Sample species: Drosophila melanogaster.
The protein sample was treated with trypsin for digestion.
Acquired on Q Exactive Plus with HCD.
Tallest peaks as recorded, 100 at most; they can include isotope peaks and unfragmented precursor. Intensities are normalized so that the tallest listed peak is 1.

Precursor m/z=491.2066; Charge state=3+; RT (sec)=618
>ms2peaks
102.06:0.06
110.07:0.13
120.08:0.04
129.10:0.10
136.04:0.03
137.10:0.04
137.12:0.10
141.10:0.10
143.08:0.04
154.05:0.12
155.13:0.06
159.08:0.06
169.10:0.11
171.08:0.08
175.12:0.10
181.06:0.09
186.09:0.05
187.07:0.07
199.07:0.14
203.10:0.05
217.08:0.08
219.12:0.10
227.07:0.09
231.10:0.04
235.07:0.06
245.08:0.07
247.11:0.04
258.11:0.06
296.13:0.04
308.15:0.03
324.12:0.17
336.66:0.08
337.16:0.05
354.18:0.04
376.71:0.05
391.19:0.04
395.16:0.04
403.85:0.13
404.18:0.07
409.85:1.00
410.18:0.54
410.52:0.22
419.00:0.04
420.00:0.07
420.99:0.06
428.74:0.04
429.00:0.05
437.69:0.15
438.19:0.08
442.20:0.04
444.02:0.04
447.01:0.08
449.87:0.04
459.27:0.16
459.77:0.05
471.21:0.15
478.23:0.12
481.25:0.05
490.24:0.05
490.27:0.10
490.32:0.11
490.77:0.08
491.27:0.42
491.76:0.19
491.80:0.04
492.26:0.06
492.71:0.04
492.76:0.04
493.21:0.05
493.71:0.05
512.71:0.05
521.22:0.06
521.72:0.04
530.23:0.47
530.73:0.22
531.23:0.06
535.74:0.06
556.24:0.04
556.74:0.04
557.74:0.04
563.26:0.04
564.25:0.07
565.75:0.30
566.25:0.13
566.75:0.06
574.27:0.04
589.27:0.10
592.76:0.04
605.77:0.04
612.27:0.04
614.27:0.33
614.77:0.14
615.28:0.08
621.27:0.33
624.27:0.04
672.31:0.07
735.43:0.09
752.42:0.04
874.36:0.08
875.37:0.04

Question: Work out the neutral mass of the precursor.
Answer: The expression (m/z − 1.00728) × 3 evaluates to 1470.598 Da.

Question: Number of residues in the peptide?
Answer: Peptide length = 14 residues.

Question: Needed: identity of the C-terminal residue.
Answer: Residue: arginine (R).

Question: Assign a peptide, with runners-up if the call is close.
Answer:
1. EDPAGQSN[Deamidated]GHSSER (98%)

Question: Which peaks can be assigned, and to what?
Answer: a1 = 102.06; Imm-H = 110.07; y1 = 175.12; a2 = 217.08; b2-H2O = 227.07; b2 = 245.08; y5^2+ = 308.15; b3-H2O = 324.12; y6^2+ = 336.66; y6^2+ iso1 = 337.16; int. PAGQ = 354.18; y3 = 391.19; b4-H2O = 395.16; y12^3+ = 409.85; y12^3+ iso1 = 410.18; y12^3+ iso2 = 410.52; y8^2+ = 437.69; y8^2+ iso1 = 438.19; y4 = 478.23; y10-H2O^2+ = 521.22; y10-H2O^2+ iso1 = 521.72; y10^2+ = 530.23; y10^2+ iso1 = 530.73; y10^2+ iso2 = 531.23; int. PAGQSN[Deamidated] = 556.24; y11-H2O^2+ = 556.74; y11^2+ = 565.75; y11^2+ iso1 = 566.25; y11^2+ iso2 = 566.75; y12^2+ = 614.27; y12^2+ iso1 = 614.77; y12^2+ iso2 = 615.28; y6 = 672.31; y8 = 874.36; y8 iso1 = 875.37